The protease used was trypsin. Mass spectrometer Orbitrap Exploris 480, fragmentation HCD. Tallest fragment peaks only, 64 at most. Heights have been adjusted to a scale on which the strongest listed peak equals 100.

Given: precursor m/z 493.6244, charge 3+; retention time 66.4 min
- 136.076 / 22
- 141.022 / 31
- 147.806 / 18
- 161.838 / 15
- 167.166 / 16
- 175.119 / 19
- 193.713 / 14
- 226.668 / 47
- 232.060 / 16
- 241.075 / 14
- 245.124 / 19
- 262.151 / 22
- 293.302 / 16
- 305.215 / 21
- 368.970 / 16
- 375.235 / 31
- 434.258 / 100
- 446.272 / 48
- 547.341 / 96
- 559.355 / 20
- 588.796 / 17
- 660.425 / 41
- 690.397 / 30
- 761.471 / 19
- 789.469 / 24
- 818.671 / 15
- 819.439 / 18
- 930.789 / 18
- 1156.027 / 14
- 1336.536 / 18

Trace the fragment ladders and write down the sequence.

The precursor at m/z 493.6244, charge 3+, has a neutral mass of 1477.851 Da.

For the y series, read from the C-terminus and start from water plus a proton (19.018):
y1 175.119: +156.101 = R
y2 262.151: +87.032 = S
y3 375.235: +113.084 = L/I
y4 446.272: +71.037 = A
y5 559.355: +113.083 = L/I
y6 690.397: +131.042 = M
y7 819.439: +129.042 = E
Going from the last y ion to the whole peptide (MH+): 659.42 = an unread stretch

b-ion ladder, read starting at the N-terminus, from a single proton (1.007):
b1 434.258: +433.251 = E with the terminal +304.21
b2 547.341: +113.083 = L/I
b3 660.425: +113.084 = L/I
b4 789.469: +129.044 = E

matched_peptide = (tmtpro)-ELIEMLAISR; calculated_mass = 1477.850 Da. The masses do not tell L from I, so that choice is not read from the ladders.

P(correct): 99%
Ions assigned:
175.119  y1
245.124  y2-17
262.151  y2
305.215  tag ion
375.235  y3
434.258  b1
446.272  y4
547.341  b2
559.355  y5
660.425  b3
690.397  y6
761.471  a4
789.469  b4
819.439  y7